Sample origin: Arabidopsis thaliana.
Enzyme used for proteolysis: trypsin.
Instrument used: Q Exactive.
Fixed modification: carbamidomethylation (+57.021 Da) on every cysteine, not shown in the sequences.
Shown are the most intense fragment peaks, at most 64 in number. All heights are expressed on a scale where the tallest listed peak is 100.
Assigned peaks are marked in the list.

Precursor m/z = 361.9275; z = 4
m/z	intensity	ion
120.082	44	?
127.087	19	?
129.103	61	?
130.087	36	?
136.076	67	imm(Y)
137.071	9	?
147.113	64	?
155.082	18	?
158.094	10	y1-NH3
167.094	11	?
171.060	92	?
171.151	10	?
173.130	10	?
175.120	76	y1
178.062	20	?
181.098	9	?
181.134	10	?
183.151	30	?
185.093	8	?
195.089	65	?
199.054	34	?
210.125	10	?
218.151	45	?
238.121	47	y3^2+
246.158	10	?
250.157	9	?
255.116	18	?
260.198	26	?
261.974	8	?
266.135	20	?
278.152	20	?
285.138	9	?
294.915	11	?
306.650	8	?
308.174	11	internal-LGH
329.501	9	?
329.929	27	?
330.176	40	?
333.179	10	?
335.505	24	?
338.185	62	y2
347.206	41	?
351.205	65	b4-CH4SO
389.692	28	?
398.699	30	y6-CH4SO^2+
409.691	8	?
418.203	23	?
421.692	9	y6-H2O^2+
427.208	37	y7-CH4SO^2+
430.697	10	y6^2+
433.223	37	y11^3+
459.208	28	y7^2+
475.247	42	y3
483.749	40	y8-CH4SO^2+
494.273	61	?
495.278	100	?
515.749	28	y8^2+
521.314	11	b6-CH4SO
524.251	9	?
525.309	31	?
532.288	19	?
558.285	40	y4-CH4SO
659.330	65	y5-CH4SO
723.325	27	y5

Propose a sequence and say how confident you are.
- M[Oxidation]GPILGHTM[Oxidation]HYR, probability 0.99